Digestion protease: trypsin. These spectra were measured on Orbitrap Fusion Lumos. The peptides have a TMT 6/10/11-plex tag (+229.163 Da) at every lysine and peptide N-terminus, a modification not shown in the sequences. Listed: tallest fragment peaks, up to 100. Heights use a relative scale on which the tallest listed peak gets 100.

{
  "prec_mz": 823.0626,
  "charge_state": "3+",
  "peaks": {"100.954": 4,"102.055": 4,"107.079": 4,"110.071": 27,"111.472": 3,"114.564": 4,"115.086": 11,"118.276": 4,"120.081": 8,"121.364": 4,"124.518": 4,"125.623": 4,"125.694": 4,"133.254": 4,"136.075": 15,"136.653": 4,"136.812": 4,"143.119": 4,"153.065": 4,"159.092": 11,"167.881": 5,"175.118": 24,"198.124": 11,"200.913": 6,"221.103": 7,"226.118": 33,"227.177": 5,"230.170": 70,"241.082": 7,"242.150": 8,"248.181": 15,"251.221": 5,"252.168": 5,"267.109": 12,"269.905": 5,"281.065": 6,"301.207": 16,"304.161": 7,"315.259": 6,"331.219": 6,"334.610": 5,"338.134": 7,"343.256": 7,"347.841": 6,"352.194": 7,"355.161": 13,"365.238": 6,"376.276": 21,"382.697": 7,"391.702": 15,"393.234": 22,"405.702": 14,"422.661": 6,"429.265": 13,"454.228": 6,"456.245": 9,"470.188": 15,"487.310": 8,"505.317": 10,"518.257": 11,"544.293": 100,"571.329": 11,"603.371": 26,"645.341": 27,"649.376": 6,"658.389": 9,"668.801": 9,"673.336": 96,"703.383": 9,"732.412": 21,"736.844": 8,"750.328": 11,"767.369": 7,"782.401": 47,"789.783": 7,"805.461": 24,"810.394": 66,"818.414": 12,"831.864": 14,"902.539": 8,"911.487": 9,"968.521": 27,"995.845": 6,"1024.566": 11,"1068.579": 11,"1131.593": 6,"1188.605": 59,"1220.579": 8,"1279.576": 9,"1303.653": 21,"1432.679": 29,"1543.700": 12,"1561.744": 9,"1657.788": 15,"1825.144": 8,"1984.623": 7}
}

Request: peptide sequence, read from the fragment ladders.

The precursor is at m/z 823.0626, its charge is 3+, and its neutral mass is 2466.166 Da.

Stepping through the y ions from the C-terminus, beginning from water plus a proton (19.018):
y1 175.118: +156.100 = R
y2 304.161: +129.043 = E
y ion 658.389: +354.228 = residues left unassigned
y ion 805.461: +147.072 = F
y ion 968.521: +163.060 = Y
y ion 1131.593: +163.072 = Y
y ion 1188.605: +57.012 = G
y ion 1432.679: +244.074 = a gap that fits D + E, or M(+15.99) + P (order open)
y ion 1657.788: +225.109 = a gap that fits P + Q (order open)
Step from the last y ion to MH+: 809.39 = residues left unassigned

For the b series, read from the N-terminus and start from a proton (1.007):
b1 301.207: +300.200 = A with the terminal +229.16
b2 429.265: +128.058 = Q
b3 544.293: +115.028 = D
b4 673.336: +129.043 = E
b5 810.394: +137.058 = H
b ion 1279.576: +469.182 = residues left unassigned

These singly charged ions give only part of the sequence: AQDEH{225.109}{244.074}GYYF{354.228}ER.

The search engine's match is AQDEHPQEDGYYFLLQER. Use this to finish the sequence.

225.109 Da is PQ, whose residues add up to 225.111.
244.074 Da is ED, whose residues add up to 244.070.
354.228 Da is LLQ, whose residues add up to 354.227.
The peptide's calculated mass is 2466.165 Da.

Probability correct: 99%
Labelled peaks: [(102.055, "immonium E"), (110.071, "immonium H"), (120.081, "immonium F"), (136.075, "immonium Y"), (175.118, "y1"), (198.124, "int(PQ-28)"), (226.118, "int(PQ)"), (227.177, "int(LL)"), (230.170, "tag ion"), (242.150, "int(LQ)"), (267.109, "int(EH)"), (301.207, "b1"), (304.161, "y2"), (355.161, "int(PQE)"), (405.702, "b5^2"), (429.265, "b2"), (454.228, "b6^2"), (470.188, "int(PQED)"), (518.257, "b7^2"), (544.293, "b3"), (645.341, "a4"), (658.389, "y5"), (668.801, "b10^2"), (673.336, "b4"), (750.328, "b11^2"), (782.401, "a5"), (805.461, "y6"), (810.394, "b5"), (831.864, "b12^2"), (968.521, "y7"), (1131.593, "y8"), (1188.605, "y9"), (1279.576, "b9"), (1432.679, "y11"), (1543.700, "y12-17"), (1657.788, "y13")]